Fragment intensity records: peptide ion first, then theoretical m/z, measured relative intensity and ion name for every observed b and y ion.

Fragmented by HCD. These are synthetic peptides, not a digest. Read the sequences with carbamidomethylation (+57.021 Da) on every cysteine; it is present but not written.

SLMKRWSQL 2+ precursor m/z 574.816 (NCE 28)
#1 948.51	100 <y7>
#2 201.12	79 <b2>
#3 817.47	54 <y6>
#4 474.76	52 <y7²⁺>
#5 132.10	37 <y1>
#6 689.37	31 <y5>
#7 889.47	23 <b7>
#8 347.19	17 <y3>
#9 260.16	16 <y2>
#10 802.44	15 <b6>
#11 616.36	13 <b5>

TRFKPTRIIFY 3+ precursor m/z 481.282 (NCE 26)
#1 630.88	100 <b10²⁺>
#2 557.35	46 <b9²⁺>
#3 182.08	34 <y1>
#4 329.15	12 <y2>
#5 500.81	5 <b8²⁺>
#6 533.32	5 <b4>
#7 909.52	4 <y7>
#8 444.26	4 <b7²⁺>
#9 455.26	4 <y7²⁺>
#10 812.47	2 <y6>
#11 258.16	2 <b2>
#12 315.69	1 <b5²⁺>
#13 267.16	1 <b4²⁺>
#14 405.22	1 <b3>

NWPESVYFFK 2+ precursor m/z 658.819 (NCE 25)
#1 1016.51	100 <y8>
#2 508.76	29 <y8²⁺>
#3 301.13	27 <b2>
#4 601.80	5 <y9²⁺>
#5 919.46	4 <y7>
#6 790.41	4 <y6>
#7 604.31	3 <y4>
#8 441.25	2 <y3>
#9 294.18	1 <y2>
#10 703.38	1 <y5>
#11 147.11	1 <y1>
#12 398.18	1 <b3>
#13 527.22	1 <b4>
#14 1023.46	1 <b8>
#15 1170.53	1 <b9>

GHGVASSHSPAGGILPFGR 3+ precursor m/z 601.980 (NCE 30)
#1 984.56	100 <y10>
#2 195.09	77 <b2>
#3 476.26	53 <y4>
#4 816.47	52 <y8>
#5 492.78	41 <y10²⁺>
#6 805.43	34 <y17²⁺>
#7 887.51	34 <y9>
#8 367.17	30 <b8²⁺>
#9 410.69	27 <b9²⁺>
#10 1071.59	25 <y11>
#11 589.35	22 <y5>
#12 252.11	19 <b3>
#13 820.37	16 <b9>
#14 759.45	13 <y7>
#15 536.30	12 <y11²⁺>
#16 551.75	12 <b13²⁺>
#17 422.21	10 <b5>
#18 175.12	6 <y1>
#19 608.30	6 <b14²⁺>
#20 351.18	6 <b4>
#21 727.38	6 <y15²⁺>
#22 509.25	4 <b6>
#23 664.84	4 <b15²⁺>
#24 494.73	3 <b11²⁺>

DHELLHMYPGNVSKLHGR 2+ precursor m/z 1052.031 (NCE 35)
#1 382.14	100 <b3>
#2 1064.60	93 <y10>
#3 495.22	91 <b4>
#4 608.30	49 <b5>
#5 1227.66	47 <y11>
#6 253.09	43 <b2>
#7 745.36	40 <b6>
#8 1358.70	32 <y12>
#9 876.40	27 <b7>
#10 1495.76	24 <y13>
#11 994.52	23 <y17²⁺>
#12 1039.47	16 <b8>
#13 175.12	15 <y1>
#14 369.20	13 <y3>
#15 748.38	11 <y13²⁺>
#16 232.14	11 <y2>
#17 697.41	8 <y6>
#18 482.28	8 <y4>
#19 861.47	6 <y15²⁺>
#20 925.99	6 <y16²⁺>
#21 967.54	6 <y9>
#22 1608.84	6 <y14>
#23 804.92	4 <y14²⁺>
#24 796.48	4 <y7>
#25 610.38	4 <y5>
#26 910.52	3 <y8>
#27 679.85	2 <y12²⁺>
#28 964.98	2 <b17²⁺>
#29 532.80	2 <y10²⁺>

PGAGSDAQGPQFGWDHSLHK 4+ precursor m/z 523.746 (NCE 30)
#1 485.20	100 <b6>
#2 704.84	73 <y12²⁺>
#3 676.33	54 <y11²⁺>
#4 226.12	36 <b3>
#5 563.78	33 <y9²⁺>
#6 451.22	29 <y11³⁺>
#7 556.24	26 <b7>
#8 155.08	25 <b2>
#9 283.14	22 <b4>
#10 490.24	19 <y8²⁺>
#11 147.11	15 <y1>
#12 979.47	14 <y8>
#13 1126.54	12 <y9>
#14 922.45	12 <y7>
#15 621.35	11 <y5>
#16 370.17	11 <b5>
#17 284.17	10 <y2>
#18 470.23	9 <y12³⁺>
#19 627.80	9 <y10²⁺>
#20 736.37	8 <y6>
#21 484.29	8 <y4>
#22 461.73	7 <y7²⁺>
#23 684.29	7 <b8>
#24 741.32	5 <b9>
#25 768.87	4 <y13²⁺>
#26 311.18	4 <y5²⁺>
#27 397.26	2 <y3>
#28 1254.60	2 <y10>
#29 512.92	2 <y13³⁺>

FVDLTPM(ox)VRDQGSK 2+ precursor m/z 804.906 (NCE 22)
#1 1033.51	100 <y9>
#2 624.32	60 <y11²⁺>
#3 681.84	39 <y12²⁺>
#4 419.22	36 <y4>
#5 1190.59	32 <b10>
#6 576.30	32 <b5>
#7 1134.56	25 <y10>
#8 362.17	25 <b3>
#9 567.78	12 <y10²⁺>
#10 517.26	11 <y9²⁺>
#11 1362.67	11 <y12>
#12 247.14	10 <b2>
#13 475.26	9 <b4>
#14 291.17	8 <y3>
#15 690.35	7 <y6>
#16 147.11	6 <y1>

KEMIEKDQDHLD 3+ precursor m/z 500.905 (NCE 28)
#1 627.79	100 <b10²⁺>
#2 686.81	57 <y11²⁺>
#3 622.28	44 <y10²⁺>
#4 247.13	24 <y2>
#5 742.30	17 <y6>
#6 556.76	11 <y9²⁺>
#7 435.70	10 <y7²⁺>
#8 437.72	9 <b7²⁺>
#9 500.22	9 <y8²⁺>
#10 499.21	9 <y4>
#11 627.27	8 <y5>
#12 502.27	8 <b4>
#13 631.31	8 <b5>
#14 559.26	7 <b9²⁺>
#15 384.19	5 <y3>
#16 134.04	5 <y1>
#17 684.33	5 <b11²⁺>
#18 870.40	5 <y7>
#19 999.44	5 <y8>
#20 389.19	4 <b3>
#21 371.65	4 <y6²⁺>
#22 258.14	4 <b2>
#23 759.41	2 <b6>
#24 1112.52	2 <y9>

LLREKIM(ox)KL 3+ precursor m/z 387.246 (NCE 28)
#1 523.82	100 <y8²⁺>
#2 514.82	23 <b8²⁺>
#3 467.28	18 <y7²⁺>
#4 640.41	16 <b5>
#5 407.23	9 <y3>
#6 260.20	9 <y2>
#7 132.10	8 <y1>
#8 377.25	7 <b6²⁺>
#9 520.32	4 <y4>
#10 753.50	4 <b6>
#11 450.77	4 <b7²⁺>
#12 512.32	4 <b4>
#13 320.71	4 <b5²⁺>
#14 383.28	3 <b3>
#15 260.66	3 <y4²⁺>
#16 227.18	2 <b2>
#17 389.23	2 <y6²⁺>
#18 900.53	1 <b7>
#19 324.71	1 <y5²⁺>
#20 648.41	1 <y5>
#21 777.45	1 <y6>
#22 256.66	1 <b4²⁺>
#23 192.14	1 <b3²⁺>
#24 933.55	1 <y7>

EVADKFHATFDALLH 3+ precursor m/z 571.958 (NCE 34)
#1 156.08	100 <y1>
#2 269.16	24 <y2>
#3 743.38	13 <y13²⁺>
#4 229.12	10 <b2>
#5 816.43	8 <y7>
#6 568.31	7 <y5>
#7 715.38	7 <y6>
#8 453.28	7 <y4>
#9 887.46	6 <y8>
#10 300.16	5 <b3>
#11 631.30	4 <b11²⁺>
#12 707.86	4 <y12²⁺>
#13 382.24	4 <y3>
#14 1024.52	3 <y9>
#15 650.35	3 <y11²⁺>
#16 512.76	3 <y9²⁺>
#17 500.25	2 <b9²⁺>
#18 586.30	2 <y10²⁺>
#19 1146.56	1 <b10>
#20 666.81	1 <b12²⁺>
#21 1171.59	1 <y10>
#22 690.35	1 <b6>
#23 827.40	1 <b7>
#24 414.21	1 <b7²⁺>
#25 1332.62	1 <b12>
#26 573.78	1 <b10²⁺>
#27 449.72	1 <b8²⁺>
#28 415.18	1 <b4>
#29 358.19	1 <y6²⁺>
#30 543.28	1 <b5>

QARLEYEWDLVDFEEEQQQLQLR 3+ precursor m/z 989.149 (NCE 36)
#1 1191.54	100 <b9>
#2 890.44	51 <b7>
#3 416.26	46 <y3>
#4 175.12	42 <y1>
#5 288.20	41 <y2>
#6 785.46	40 <y6>
#7 529.35	39 <y4>
#8 657.40	38 <y5>
#9 1171.61	33 <y9>
#10 913.52	33 <y7>
#11 1042.56	29 <y8>
#12 1304.63	28 <b10>
#13 598.33	24 <b5>
#14 596.28	23 <b9²⁺>
#15 1300.65	22 <y10>
#16 1562.74	20 <y12>
#17 1518.72	17 <b12>
#18 761.39	16 <b6>
#19 1305.62	16 <y20²⁺>
#20 1447.72	13 <y11>
#21 1076.52	11 <b8>
#22 1403.70	9 <b11>
#23 356.20	6 <b3>
#24 445.72	4 <b7²⁺>
#25 1661.81	4 <y13>
#26 652.82	3 <b10²⁺>
#27 200.10	3 <b2>

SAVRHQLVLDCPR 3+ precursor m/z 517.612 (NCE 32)
#1 340.19	100 <b6²⁺>
#2 660.31	95 <y5>
#3 396.73	62 <b7²⁺>
#4 759.38	60 <y6>
#5 432.20	40 <y3>
#6 551.30	39 <b5>
#7 547.23	35 <y4>
#8 696.88	33 <y11²⁺>
#9 175.12	26 <y1>
#10 872.47	22 <y7>
#11 679.36	21 <b6>
#12 446.26	17 <b8²⁺>
#13 647.35	13 <y10²⁺>
#14 792.45	12 <b7>
#15 569.30	9 <y9²⁺>
#16 276.16	9 <b5²⁺>
#17 272.17	9 <y2>
#18 159.08	8 <b2>
#19 414.25	7 <b4>
#20 688.86	5 <b12²⁺>
#21 732.40	5 <y12²⁺>
#22 560.32	4 <b10²⁺>
#23 1000.52	3 <y8>

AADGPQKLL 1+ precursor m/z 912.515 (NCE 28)
#1 781.42	100 <b8>
#2 655.41	44 <y6>
#3 668.34	38 <b7>
#4 540.24	21 <b6>
#5 598.39	15 <y5>
#6 770.44	14 <y7>
#7 373.28	14 <y3>
#8 315.13	4 <b4>
#9 412.18	3 <b5>
#10 841.48	2 <y8>